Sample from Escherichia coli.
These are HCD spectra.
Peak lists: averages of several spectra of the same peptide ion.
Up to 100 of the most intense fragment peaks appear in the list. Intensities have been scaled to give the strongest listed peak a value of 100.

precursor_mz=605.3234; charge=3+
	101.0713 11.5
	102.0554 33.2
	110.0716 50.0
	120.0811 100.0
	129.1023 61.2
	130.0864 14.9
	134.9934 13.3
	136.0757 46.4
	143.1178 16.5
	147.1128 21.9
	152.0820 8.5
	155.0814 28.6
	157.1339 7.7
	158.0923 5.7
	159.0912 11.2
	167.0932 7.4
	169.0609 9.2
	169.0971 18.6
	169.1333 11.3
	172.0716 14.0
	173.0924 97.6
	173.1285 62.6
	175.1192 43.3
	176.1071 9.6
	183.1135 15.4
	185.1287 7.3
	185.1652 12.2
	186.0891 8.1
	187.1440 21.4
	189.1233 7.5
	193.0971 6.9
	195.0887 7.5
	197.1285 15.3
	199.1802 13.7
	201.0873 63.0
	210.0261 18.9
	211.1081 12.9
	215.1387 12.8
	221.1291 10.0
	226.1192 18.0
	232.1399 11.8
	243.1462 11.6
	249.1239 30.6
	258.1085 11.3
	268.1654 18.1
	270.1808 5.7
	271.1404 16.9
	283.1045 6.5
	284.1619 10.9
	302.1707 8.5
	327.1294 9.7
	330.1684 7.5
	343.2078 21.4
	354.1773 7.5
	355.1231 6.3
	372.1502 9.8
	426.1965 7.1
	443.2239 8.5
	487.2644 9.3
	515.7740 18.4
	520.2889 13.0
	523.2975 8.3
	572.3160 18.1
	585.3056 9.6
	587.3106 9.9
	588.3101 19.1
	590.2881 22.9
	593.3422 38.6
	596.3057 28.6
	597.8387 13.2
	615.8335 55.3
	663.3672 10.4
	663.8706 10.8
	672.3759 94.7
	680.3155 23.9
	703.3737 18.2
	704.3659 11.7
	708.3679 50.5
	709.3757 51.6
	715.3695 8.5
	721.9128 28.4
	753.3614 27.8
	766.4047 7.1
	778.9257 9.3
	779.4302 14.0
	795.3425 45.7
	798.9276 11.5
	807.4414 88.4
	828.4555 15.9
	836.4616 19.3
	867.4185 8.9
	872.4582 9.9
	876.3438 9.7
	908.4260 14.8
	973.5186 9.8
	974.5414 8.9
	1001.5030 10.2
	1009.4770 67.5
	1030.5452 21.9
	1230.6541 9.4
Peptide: AEGNVLSIGHKN(deam)GITFR
Reliability: 99%
Competing matches: none
Modifications: deamidation on N12
Calculated mass: 1812.9482 Da
Matched intensity: 50%
What each peak is:
- 175.1192: y(1)
- 593.3422: y(5)
- 708.3679: y(6)
- 836.4616: y(7)
- 973.5186: y(8)
- 487.2644: y(8)²⁺
- 1030.5452: y(9)
- 515.7740: y(9)²⁺
- 572.3160: y(10)²⁺
- 1230.6541: y(11)
- 615.8335: y(11)²⁺
- 672.3759: y(12)²⁺
- 721.9128: y(13)²⁺
- 778.9257: y(14)²⁺
- 807.4414: y(15)²⁺
- 201.0873: b(2)
- 258.1085: b(3)
- 372.1502: b(4)
- 158.0923: y(1)-NH3
- 663.3672: y(12)-H2O²⁺
- 798.9276: y(15)-NH3²⁺
- 355.1231: b(4)-NH3
- 766.4047: b(8)-H2O
- 173.0924: a(2)
- 167.0932: internal GH-CO
- 172.0716: internal GN
- 187.1440: internal IT-CO
- 195.0887: internal GH
- 197.1285: internal IT-H2O
- 215.1387: internal IT
- 221.1291: internal TF-CO
- 249.1239: internal TF
- 271.1404: internal GNV
- 102.0554: imm E
- 110.0716: imm H
- 120.0811: imm F
- 663.8706: y(12)-H2O²⁺ M+1
- 779.4302: y(14)²⁺ M+1